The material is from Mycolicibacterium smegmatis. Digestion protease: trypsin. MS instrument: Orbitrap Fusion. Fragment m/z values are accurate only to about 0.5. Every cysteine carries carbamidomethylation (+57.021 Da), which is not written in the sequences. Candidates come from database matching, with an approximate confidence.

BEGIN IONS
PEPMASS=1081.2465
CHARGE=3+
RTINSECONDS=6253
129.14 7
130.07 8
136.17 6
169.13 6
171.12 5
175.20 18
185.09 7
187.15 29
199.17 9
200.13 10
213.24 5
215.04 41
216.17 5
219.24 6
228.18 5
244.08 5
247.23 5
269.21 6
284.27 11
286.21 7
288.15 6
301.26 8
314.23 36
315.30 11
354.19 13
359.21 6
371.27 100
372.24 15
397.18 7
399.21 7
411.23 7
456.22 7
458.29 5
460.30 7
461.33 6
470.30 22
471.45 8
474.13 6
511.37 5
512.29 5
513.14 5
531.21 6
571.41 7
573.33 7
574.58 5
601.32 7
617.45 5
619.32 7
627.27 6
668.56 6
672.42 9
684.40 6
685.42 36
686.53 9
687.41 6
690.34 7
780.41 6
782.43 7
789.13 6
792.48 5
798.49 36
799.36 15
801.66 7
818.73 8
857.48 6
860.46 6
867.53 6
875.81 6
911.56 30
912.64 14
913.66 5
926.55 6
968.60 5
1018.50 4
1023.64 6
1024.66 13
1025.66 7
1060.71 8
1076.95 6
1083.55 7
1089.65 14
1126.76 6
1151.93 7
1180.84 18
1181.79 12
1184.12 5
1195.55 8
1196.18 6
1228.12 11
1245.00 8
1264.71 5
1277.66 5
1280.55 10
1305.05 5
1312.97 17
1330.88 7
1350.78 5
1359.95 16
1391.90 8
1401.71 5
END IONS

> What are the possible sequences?
DVVFGTAVSGRPVDLAGADSM[+15.9949]VGLLINTVPVR
Confidence: very strong

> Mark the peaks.
175.20 y1, 371.27 y3, 470.30 y4, 571.41 y5, 685.42 y6, 798.49 y7, 911.56 y8, 1024.66 y9, 1180.84 y11, 818.73 y24+++, 215.04 b2, 314.23 b3, 619.32 b6, 690.34 b7, 1089.65 b11, 354.19 y3-NH3, 601.32 b6-H2O, 672.42 b7-H2O, 187.15 a2, 372.24 y3 13C, 471.45 y4 13C, 686.53 y6 13C, 799.36 y7 13C, 912.64 y8 13C, 1025.66 y9 13C, 1181.79 y11 13C

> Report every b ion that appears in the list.
b2, b3, b6, b7 and b11.

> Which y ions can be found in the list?
y1, y3, y4, y5, y6, y7, y8, y9, y11 and y24.